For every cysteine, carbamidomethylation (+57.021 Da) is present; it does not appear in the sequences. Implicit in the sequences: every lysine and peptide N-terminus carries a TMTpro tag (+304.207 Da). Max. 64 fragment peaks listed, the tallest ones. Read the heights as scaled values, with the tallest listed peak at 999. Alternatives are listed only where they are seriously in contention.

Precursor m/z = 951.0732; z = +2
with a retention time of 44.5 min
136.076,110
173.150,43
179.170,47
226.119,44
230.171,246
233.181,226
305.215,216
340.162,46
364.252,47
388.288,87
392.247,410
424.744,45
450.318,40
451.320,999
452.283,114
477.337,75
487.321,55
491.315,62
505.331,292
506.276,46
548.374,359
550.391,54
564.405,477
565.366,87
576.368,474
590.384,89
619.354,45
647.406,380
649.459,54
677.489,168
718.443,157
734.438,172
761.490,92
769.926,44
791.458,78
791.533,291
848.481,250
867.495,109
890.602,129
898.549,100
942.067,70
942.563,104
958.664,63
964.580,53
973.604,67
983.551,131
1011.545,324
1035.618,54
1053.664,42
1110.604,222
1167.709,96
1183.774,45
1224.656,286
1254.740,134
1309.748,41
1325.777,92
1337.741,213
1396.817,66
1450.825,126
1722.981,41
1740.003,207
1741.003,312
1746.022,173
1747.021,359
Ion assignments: 451.320 (y1 +K) | 564.405 (y2 +I) | 677.489 (y3 +I) | 791.533 (y4 +N) | 890.602 (y5 +V) | 1053.664 (y6 +Y) | 1167.709 (y8 +GG) | 1254.740 (y9 +S) | 1325.777 (y10 +A) | 1396.817 (y11 +A) | 392.247 (b1 +S) | 505.331 (b2 +L) | 576.368 (b3 +A) | 647.406 (b4 +A) | 734.438 (b5 +S) | 791.458 (b6 +G) | 848.481 (b7 +G) | 1011.545 (b8 +Y) | 1110.604 (b9 +V) | 1224.656 (b10 +N) | 1337.741 (b11 +I) | 1450.825 (b12 +I) | 619.354 (y9-NH3^2) | 487.321 (b2-H2O) | 364.252 (a1) | 477.337 (a2) | 548.374 (a3) | 983.551 (a8) | 1309.748 (a11) | 942.067 (parent-H2O^2) | 942.563 (parent-NH3^2) | 136.076 (imm(Y)) | 305.215 (tag ion)
Proposed peptide: SLAASGGYVNIIK, 99%
Modified residues: only the fixed ones
Formula: C74[13C]14H147N17[15N]4O24
Calculated monoisotopic mass: 1900.1279 Da
Mass error: +2.1 ppm
Explained intensity: 69%
Cleavages seen: 12 of 12
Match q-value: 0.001
Order not fixed by the main ion series: none

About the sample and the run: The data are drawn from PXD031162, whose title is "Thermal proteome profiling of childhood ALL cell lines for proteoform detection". Source organism: Homo sapiens. Sample conditions: material: cells; health: childhood B cell precursor acute lymphoblastic leukemia; extract: soluble protein after heat treatment; fraction: 56. The digestion used trypsin. Instrument and fragmentation method: Q Exactive HF, HCD.